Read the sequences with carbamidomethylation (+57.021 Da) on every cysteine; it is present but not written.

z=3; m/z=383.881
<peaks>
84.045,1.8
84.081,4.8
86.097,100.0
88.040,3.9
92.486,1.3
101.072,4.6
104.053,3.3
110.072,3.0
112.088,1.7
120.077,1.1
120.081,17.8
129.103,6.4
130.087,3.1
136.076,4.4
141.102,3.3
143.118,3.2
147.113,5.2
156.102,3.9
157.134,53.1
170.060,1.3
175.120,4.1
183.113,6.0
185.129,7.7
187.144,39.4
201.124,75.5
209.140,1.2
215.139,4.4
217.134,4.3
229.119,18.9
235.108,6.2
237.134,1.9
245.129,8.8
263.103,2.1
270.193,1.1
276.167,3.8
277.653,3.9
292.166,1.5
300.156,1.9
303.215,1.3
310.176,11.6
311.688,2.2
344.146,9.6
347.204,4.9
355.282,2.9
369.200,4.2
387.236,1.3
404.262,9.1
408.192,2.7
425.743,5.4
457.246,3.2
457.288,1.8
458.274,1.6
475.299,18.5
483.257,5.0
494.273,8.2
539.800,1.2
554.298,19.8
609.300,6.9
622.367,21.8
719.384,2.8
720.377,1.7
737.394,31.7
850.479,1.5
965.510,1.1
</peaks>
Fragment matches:
147.11 → y1
303.22 → y2
404.26 → y3
475.30 → y4
622.37 → y5
311.69 → y5++
737.39 → y6
369.20 → y6++
850.48 → y7
425.74 → y7++
965.51 → y8
483.26 → y8++
539.80 → y9++
185.13 → b2
300.16 → b3
129.10 → y1-H2O
130.09 → y1-NH3
387.24 → y3-NH3
457.29 → y4-H2O
458.27 → y4-NH3
719.38 → y6-H2O
157.13 → a2
201.12 → int. LD-CO
229.12 → int. LD
235.11 → int. DF-CO
263.10 → int. DF
344.15 → int. DID
84.08 → K-NH3 immonium
86.10 → L/I immonium
88.04 → D immonium
112.09 → R-NH3 immonium
120.08 → F immonium
Assignment: ALDIDFATRK
ID confidence: 0.99
Mods: none
Intensity explained: 71%
Cleavages seen: 9 of 9
Protein: Cellular retinoic acid-binding protein 1 (RBP2, A0A8P4K162)
Location: 23-32
Organism: Dicentrarchus labrax
Measured neutral mass: 1148.621 Da

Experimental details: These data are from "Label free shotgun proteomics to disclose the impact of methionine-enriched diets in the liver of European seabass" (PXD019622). Sampled organism(s): Dicentrarchus labrax. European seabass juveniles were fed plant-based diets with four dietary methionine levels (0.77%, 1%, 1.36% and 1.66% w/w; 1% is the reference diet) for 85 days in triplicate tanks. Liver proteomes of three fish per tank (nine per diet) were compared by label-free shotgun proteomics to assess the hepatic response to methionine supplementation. Protease: trypsin. MS used: Q Exactive.